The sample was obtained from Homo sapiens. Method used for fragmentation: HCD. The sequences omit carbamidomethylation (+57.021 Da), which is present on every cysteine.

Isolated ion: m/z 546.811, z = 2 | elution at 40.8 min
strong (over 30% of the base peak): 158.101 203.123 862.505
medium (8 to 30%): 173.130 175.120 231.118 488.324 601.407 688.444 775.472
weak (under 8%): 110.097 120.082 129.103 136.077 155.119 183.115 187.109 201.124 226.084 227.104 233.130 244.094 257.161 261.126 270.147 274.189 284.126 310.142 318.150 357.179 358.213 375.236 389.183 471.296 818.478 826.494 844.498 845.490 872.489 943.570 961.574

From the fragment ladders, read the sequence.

The precursor's neutral mass is 1091.607 Da, given m/z 546.811 and charge 2+.

The y ions, taken from the C-terminus, build up from water plus a proton (19.018):
y1 175.120: +156.102 = R
y2 274.189: +99.069 = V
y3 375.236: +101.047 = T
y4 488.324: +113.088 = L/I
y5 601.407: +113.083 = L/I
y6 688.444: +87.037 = S
y7 775.472: +87.028 = S
y8 862.505: +87.033 = S
y9 961.574: +99.069 = V
Beyond the last y ion, up to the whole peptide (MH+): 131.04 = M

b ions, from the N-terminus, starting at a proton (1.007):
b2 231.118: +230.111 = a gap, perhaps M + V
b3 318.150: +87.032 = S

Assigned peptide MVSSSLLTVR, theoretical mass 1091.601 Da. The steps do not tell L from I, so the letters chosen there are not shown by the ladders.

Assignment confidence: high
Ion assignments: 173.130 = internal-SL-CO | 175.120 = y1 | 183.115 = internal-SL-H2O | 187.109 = internal-VS | 201.124 = internal-SL | 203.123 = a2 | 231.118 = b2 | 257.161 = y2-NH3 | 274.189 = y2 | 318.150 = b3 | 358.213 = y3-NH3 | 375.236 = y3 | 471.296 = y4-NH3 | 488.324 = y4 | 601.407 = y5 | 688.444 = y6 | 775.472 = y7 | 844.498 = y8-H2O | 862.505 = y8 | 943.570 = y9-H2O | 961.574 = y9